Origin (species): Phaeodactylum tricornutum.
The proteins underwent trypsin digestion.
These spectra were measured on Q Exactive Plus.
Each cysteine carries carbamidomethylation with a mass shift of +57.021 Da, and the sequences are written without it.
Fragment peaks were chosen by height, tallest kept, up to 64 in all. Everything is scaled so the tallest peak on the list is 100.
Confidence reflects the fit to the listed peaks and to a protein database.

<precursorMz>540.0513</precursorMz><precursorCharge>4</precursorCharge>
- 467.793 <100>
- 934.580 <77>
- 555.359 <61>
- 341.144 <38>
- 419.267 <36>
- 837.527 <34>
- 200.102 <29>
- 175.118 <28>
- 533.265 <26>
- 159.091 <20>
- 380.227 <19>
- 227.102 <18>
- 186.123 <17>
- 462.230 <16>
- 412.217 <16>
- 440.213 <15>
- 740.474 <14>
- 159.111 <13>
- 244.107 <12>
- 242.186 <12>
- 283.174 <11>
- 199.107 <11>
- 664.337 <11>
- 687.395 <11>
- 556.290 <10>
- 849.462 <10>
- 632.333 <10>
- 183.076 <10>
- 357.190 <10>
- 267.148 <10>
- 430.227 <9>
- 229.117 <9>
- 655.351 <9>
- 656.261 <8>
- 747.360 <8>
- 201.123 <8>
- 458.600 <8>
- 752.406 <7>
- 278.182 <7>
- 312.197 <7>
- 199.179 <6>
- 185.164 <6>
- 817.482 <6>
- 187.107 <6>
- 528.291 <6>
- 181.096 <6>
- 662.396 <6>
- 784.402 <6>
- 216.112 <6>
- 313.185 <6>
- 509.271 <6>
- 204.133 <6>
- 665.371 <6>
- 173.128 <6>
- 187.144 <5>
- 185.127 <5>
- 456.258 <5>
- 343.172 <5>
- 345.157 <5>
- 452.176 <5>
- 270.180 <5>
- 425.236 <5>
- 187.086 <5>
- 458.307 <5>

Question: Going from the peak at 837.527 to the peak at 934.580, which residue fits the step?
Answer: With a residue mass of 97.053, proline (P) matches the gap of 97.053.

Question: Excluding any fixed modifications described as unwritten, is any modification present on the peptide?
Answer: No reportable modification.

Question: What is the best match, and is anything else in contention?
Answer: AQIGWVEPENVPPGKPGLLR
Estimated confidence: 99%
Runners-up: none found

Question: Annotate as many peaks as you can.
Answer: 467.793 (y9²⁺), 934.580 (y9), 555.359 (y5), 341.144 (internal PEN), 419.267 (y8²⁺), 837.527 (y8), 200.102 (b2), 175.118 (y1), 159.091 (imm. W), 380.227 (internal PPGK), 227.102 (internal EP), 186.123 (internal GK), 440.213 (internal PENV), 740.474 (y7), 244.107 (internal GW), 283.174 (internal PGK), 199.107 (internal EP-CO), 687.395 (y13²⁺), 556.290 (b5), 183.076 (b2-NH3), 357.190 (internal IGW), 229.117 (internal VE), 655.351 (b6), 201.123 (internal VE-CO), 458.600 (y13³⁺), 278.182 (y5²⁺), 312.197 (y9³⁺), 528.291 (a5), 784.402 (b7), 216.112 (internal GW-CO), 313.185 (b3), 456.258 (internal IGWV), 458.307 (y4)

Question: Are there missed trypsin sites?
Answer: No missed sites.

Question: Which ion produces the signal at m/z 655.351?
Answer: The m/z 655.351 peak is b6, meaning the first 6 residues (AQIGWV), charge 1+.

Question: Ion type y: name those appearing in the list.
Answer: y1, y4, y5, y7, y8, y9 and y13.

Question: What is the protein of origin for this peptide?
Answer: Protein fucoxanthin chlorophyll a/c protein (Lhcx2, B7FR60), residues 123 to 142.